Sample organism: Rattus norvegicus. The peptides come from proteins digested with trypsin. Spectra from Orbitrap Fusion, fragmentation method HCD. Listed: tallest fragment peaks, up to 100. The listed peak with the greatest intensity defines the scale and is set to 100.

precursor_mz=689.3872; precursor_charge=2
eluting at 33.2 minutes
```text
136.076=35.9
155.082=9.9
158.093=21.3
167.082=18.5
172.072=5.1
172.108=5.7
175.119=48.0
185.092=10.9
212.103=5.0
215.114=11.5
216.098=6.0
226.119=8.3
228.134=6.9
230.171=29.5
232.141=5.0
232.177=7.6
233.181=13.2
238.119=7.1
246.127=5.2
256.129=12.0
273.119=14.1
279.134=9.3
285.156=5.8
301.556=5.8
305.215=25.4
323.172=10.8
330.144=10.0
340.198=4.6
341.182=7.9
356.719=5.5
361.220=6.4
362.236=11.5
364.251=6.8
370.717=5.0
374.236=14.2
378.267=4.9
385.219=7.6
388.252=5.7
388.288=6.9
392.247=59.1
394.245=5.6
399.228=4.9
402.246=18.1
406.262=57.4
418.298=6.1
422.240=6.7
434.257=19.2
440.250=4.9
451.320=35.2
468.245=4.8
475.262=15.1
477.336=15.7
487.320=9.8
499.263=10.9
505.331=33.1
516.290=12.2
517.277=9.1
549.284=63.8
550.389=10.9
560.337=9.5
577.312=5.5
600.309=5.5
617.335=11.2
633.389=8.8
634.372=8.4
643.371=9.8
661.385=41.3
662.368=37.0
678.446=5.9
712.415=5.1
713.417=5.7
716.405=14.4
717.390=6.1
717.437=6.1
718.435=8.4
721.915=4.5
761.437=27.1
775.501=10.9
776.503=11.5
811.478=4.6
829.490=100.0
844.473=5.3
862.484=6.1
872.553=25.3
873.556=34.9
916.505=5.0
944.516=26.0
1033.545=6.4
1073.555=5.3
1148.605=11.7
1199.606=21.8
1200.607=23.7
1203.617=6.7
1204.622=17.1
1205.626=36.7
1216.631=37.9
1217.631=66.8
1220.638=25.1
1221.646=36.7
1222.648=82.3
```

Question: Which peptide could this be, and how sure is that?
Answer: (tmtpro)-EDIVTNGLGR
Conf.: confident

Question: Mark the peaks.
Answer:
175.12 y_1
232.14 y_2
402.25 y_4
516.29 y_5
617.34 y_6
716.41 y_7
829.49 y_8
944.52 y_9
434.26 b_1
549.28 b_2
662.37 b_3
761.44 b_4
862.48 b_5
1033.55 b_7
158.09 y_1-NH3
215.11 y_2-NH3
385.22 y_4-NH3
499.26 y_5-NH3
600.31 y_6-NH3
811.48 y_8-H2O
844.47 b_5-H2O
406.26 a_1
634.37 a_3
228.13 internal-GLG
273.12 internal-TNG
285.16 internal-NGL
305.22 whole tag

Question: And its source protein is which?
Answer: LDL receptor related protein 1B (Lrp1b, F1M443), residues 1622 to 1631; number of other genes with the same peptide: 1.

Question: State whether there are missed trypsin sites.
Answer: Missed sites: 0.

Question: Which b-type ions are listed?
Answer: b1, b2, b3, b4, b5 and b7.